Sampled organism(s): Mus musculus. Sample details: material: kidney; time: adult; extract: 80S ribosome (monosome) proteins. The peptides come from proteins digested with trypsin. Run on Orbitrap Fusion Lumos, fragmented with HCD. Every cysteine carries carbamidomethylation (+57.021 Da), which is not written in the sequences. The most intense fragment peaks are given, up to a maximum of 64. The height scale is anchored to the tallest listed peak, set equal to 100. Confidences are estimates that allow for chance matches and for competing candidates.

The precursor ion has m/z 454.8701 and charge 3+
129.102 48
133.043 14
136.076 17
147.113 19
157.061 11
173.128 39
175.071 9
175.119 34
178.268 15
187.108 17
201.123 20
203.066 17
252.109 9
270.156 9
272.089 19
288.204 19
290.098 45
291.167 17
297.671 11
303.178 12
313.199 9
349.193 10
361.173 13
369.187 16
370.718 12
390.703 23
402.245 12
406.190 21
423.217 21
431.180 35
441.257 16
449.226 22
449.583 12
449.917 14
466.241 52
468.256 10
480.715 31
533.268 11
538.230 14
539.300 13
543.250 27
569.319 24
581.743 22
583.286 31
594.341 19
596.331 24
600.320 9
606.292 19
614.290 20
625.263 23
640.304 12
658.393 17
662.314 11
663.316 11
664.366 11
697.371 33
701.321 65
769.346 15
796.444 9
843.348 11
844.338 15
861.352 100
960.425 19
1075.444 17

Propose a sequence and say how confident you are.
LSSDVCSAHDGSK
Chance of being right: 99%
Not ruled out: none in contention

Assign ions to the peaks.
129.102 is y1-H2O, 133.043 is Imm-C(cam), 147.113 is y1, 173.128 is a2, 201.123 is b2, 272.089 is internal-SSD-H2O, 290.098 is internal-SSD, 291.167 is y3, 406.190 is y4, 431.180 is y8++, 480.715 is y9++, 538.230 is y10++, 543.250 is y5, 581.743 is y11++, 614.290 is y6, 625.263 is y12++, 701.321 is y7, 843.348 is y8-H2O, 861.352 is y8, 960.425 is y9, 1075.444 is y10
Apparently also in the isolation window: RGVQQVTGHGGLR (3+), giving 175.119 is y1, 288.204 is y2, 313.199 is b3, 402.245 is y4, 441.257 is b4, 569.319 is b5, 596.331 is y6, 697.371 is y7, 796.444 is y8